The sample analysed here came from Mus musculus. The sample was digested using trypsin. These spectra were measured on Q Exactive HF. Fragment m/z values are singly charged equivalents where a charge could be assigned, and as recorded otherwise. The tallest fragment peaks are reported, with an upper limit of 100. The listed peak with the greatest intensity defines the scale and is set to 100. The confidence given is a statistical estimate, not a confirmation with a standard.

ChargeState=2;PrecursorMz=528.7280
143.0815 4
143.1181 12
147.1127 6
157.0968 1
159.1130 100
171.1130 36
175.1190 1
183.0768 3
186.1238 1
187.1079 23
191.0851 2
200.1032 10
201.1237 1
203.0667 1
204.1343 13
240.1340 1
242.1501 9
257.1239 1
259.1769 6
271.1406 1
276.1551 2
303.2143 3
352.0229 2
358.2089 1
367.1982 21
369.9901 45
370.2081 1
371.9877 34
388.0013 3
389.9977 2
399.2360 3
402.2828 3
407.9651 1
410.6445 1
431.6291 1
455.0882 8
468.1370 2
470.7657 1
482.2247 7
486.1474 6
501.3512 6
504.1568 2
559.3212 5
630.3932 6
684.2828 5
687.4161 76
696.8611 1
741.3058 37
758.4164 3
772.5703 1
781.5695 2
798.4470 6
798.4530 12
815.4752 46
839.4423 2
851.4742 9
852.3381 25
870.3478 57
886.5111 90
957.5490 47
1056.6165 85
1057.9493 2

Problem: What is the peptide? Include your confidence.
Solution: {"SVEGSDDYGK": 0.99}

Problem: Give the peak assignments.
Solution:
a2	159.1130
y8	870.3478
y7	741.3058
y8-H2O	852.3381
b2	187.1079
y3	367.1982
y2	204.1343
y4	482.2247
y1	147.1127
y6	684.2828
y2-H2O	186.1238

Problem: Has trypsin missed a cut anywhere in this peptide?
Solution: Zero missed sites.